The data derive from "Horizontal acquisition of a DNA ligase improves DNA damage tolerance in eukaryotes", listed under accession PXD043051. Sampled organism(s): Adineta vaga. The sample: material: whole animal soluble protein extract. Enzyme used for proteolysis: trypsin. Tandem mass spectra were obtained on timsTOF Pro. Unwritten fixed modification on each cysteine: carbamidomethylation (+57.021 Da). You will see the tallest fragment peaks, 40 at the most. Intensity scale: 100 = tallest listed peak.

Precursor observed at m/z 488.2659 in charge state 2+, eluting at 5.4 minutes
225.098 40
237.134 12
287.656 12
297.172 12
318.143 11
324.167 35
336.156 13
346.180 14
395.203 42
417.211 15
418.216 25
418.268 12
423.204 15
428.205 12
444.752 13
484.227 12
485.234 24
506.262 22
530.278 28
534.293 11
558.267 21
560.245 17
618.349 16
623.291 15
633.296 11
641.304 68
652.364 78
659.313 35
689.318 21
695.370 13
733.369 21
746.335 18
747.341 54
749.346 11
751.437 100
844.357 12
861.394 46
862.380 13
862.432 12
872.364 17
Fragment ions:
y4 418.268
y6 +AY 652.364
y7 +V 751.437
y8++ +H 444.752
b2 +SH 225.098
b3 +V 324.167
b4 +A 395.203
b5 +Y 558.267
b6 +T 659.313
b6-H2O 641.304
internal-HV 237.134
internal-AYT-H2O 318.143
internal-AYT 336.156
Hits:
1. SHVAYTVAK 0.99
PTMs: none; Chemical formula: C44H70N12O13; Monoisotopic mass: 974.5185 Da; Precursor mass error: -1.3 ppm; Matched intensity: 49%; Backbone bonds with an ion: 6 of 8; Neutral mass: 974.517 Da